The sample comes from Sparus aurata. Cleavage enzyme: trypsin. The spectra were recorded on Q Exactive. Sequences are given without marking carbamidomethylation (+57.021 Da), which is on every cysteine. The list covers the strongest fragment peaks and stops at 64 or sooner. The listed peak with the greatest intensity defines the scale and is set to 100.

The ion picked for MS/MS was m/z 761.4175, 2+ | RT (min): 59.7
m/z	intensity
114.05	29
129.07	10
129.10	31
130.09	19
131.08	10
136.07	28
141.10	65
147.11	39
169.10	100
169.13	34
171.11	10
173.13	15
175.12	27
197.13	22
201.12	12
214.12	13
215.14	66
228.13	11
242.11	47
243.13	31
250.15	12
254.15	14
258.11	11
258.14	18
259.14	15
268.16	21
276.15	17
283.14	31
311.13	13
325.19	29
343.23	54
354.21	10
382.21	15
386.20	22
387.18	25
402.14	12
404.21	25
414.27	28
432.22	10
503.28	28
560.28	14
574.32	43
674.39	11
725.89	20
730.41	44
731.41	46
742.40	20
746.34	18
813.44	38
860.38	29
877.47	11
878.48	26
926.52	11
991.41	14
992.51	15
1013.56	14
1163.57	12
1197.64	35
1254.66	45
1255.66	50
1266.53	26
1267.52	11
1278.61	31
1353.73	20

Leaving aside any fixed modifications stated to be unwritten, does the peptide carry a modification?
No, nothing to report.

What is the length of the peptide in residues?
Length: 16 residues.

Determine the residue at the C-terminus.
K (lysine).

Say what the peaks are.
147.11: y1
343.23: y3
414.27: y4
742.40: y7
813.44: y8
926.52: y9
1013.56: y10
1197.64: y12
1254.66: y13
1353.73: y14
725.89: y15^2
169.10: b2
268.16: b3
325.19: b4
129.10: y1-H2O
130.09: y1-NH3
250.15: b3-H2O
141.10: a2
242.11: int GPS
254.15: int PVG
1255.66: y13+i

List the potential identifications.
APVGPSSIAAQEAPVK (near certain, 99%)

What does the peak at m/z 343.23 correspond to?
That peak, m/z 343.23, is y3: the last 3 residues (PVK), charge 1+.